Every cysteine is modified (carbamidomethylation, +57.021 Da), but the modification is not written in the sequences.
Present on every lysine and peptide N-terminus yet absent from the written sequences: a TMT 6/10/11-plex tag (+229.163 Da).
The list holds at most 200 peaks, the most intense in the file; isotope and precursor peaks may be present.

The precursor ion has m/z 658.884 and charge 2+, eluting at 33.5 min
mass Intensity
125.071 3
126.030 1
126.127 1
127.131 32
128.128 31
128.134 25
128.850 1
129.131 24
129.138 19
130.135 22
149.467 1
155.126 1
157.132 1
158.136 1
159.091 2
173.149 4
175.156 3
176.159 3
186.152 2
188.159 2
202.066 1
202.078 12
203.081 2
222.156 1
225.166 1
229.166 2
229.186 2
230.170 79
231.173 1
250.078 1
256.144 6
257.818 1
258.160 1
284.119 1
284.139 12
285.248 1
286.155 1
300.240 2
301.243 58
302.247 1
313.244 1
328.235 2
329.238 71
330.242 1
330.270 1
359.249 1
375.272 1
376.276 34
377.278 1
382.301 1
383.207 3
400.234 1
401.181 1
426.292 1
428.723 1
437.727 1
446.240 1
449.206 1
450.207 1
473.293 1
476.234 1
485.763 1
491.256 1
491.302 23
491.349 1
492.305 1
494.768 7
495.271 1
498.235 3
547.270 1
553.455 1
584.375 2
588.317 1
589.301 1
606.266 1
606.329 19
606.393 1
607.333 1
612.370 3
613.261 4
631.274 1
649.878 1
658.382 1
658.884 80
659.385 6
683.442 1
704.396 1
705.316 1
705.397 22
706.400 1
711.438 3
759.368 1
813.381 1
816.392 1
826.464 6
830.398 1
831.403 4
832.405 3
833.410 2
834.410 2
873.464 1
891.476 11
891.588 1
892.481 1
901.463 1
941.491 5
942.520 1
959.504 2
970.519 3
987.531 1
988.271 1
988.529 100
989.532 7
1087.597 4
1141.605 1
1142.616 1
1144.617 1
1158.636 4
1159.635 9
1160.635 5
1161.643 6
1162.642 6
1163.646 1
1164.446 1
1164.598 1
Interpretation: VPWVDDK
Reliability: 99%
Calculated mass: 1315.7542 Da
Backbone bonds with an ion: 6 of 6
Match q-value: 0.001
Marked peaks: [(126.13, "tag reporter"), (127.13, "tag reporter"), (128.13, "tag reporter"), (128.13, "tag reporter"), (129.13, "tag reporter"), (129.14, "tag reporter"), (130.14, "tag reporter"), (159.09, "immonium W"), (230.17, "intact tag"), (231.17, "intact tag isotope"), (256.14, "int PW-CO"), (258.16, "int WV-CO"), (284.14, "int PW"), (286.16, "int WV"), (301.24, "a1"), (302.25, "a1 isotope"), (329.24, "b1"), (330.24, "b1 isotope"), (359.25, "y1-NH3"), (376.28, "y1"), (377.28, "y1 isotope"), (383.21, "int PWV"), (401.18, "int WVD"), (426.29, "b2"), (437.73, "y5-NH3++"), (446.24, "y5++"), (473.29, "y2-H2O"), (485.76, "y6-H2O++"), (491.30, "y2"), (492.31, "y2 isotope"), (494.77, "y6++"), (495.27, "y6++ isotope"), (498.24, "int PWVD"), (584.38, "a3"), (588.32, "y3-H2O"), (589.30, "y3-NH3"), (606.33, "y3"), (607.33, "y3 isotope"), (612.37, "b3"), (613.26, "int PWVDD"), (649.88, "precursor-H2O++"), (658.88, "precursor++"), (659.39, "precursor++ isotope"), (683.44, "a4"), (705.40, "y4"), (706.40, "y4 isotope"), (711.44, "b4"), (826.46, "b5"), (873.46, "y5-H2O"), (891.48, "y5"), (892.48, "y5 isotope"), (941.49, "b6"), (970.52, "y6-H2O"), (988.53, "y6"), (989.53, "y6 isotope")]

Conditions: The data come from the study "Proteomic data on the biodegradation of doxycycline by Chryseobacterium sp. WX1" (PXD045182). The sample was taken from Chryseobacterium sp. P567. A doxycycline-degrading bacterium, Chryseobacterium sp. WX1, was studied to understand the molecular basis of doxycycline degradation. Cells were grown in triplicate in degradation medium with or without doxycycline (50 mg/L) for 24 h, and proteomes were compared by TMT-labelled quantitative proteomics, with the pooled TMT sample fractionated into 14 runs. Sample details: strain: WX1; material: cells; time: 24 h; medium: doxycycline degradation medium. For digestion, trypsin was used. Spectra were recorded on Orbitrap Exploris 480 using HCD fragmentation.